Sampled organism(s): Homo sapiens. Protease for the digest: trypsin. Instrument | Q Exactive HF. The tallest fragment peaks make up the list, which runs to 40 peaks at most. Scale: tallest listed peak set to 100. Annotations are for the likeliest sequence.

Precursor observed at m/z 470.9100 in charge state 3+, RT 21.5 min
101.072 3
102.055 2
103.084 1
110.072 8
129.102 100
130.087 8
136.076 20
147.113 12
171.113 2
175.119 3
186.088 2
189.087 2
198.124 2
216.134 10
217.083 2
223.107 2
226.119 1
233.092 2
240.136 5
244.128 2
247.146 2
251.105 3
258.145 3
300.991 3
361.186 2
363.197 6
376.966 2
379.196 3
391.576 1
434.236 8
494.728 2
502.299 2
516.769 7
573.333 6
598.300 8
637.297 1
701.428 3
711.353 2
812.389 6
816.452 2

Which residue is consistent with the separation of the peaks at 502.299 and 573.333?
Here the gap is 71.034, a match for alanine (A) with its residue mass of 71.037.

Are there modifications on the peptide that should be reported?
No, none to report.

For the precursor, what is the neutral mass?
1409.708 Da. Working: subtract the proton mass 1.00728 from the m/z, then multiply by 3.

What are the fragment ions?
  101.072 imm Q
  102.055 imm E
  129.102 y1-H2O
  130.087 y1-NH3
  136.076 imm Y
  147.113 y1
  198.124 b2-H2O
  216.134 b2
  258.145 y2-NH3
  361.186 b3-H2O
  379.196 b3
  502.299 y4
  516.769 y9^2
  573.333 y5
  598.300 y10^2
  701.428 y6
  816.452 y7

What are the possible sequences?
SKYSEDKANLQK
ID confidence: 90%